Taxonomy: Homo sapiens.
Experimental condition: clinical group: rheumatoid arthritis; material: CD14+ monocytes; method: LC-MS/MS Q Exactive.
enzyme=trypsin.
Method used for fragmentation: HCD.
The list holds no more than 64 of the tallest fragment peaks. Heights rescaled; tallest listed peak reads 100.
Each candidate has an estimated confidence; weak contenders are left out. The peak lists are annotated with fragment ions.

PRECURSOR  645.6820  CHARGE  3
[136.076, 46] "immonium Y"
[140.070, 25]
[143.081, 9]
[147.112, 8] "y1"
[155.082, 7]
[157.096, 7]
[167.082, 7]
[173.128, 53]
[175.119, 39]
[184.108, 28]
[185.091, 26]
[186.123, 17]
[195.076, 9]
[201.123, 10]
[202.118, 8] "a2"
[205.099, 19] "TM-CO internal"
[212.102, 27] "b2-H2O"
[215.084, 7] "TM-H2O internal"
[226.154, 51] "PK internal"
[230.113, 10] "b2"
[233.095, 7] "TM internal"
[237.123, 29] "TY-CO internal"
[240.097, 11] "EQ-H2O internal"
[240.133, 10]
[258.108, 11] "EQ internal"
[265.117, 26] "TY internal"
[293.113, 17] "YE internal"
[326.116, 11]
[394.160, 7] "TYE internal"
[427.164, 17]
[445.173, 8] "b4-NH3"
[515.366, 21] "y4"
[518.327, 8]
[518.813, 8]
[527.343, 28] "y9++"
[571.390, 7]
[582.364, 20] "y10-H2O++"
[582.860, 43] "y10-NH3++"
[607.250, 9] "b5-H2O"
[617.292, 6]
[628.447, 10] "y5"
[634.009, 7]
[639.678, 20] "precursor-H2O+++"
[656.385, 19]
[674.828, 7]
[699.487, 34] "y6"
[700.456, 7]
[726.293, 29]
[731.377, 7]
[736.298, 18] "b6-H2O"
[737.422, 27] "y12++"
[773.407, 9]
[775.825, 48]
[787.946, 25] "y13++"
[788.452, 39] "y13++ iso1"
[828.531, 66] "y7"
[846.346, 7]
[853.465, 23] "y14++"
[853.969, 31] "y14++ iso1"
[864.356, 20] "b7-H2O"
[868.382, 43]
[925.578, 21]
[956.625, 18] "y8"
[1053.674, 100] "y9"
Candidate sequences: {"QTMTYEQPKEAIVIRK": "99%"}
Modified residues: none | Molecular formula: C85H143N23O26S | Calculated monoisotopic mass: 1934.0295 Da | Protein: Multimerin-1 (MMRN1, Q13201) | Residues: 661-676 | Residues whose order the peaks leave open: Q1-T2, Y5-Q7, V13-R15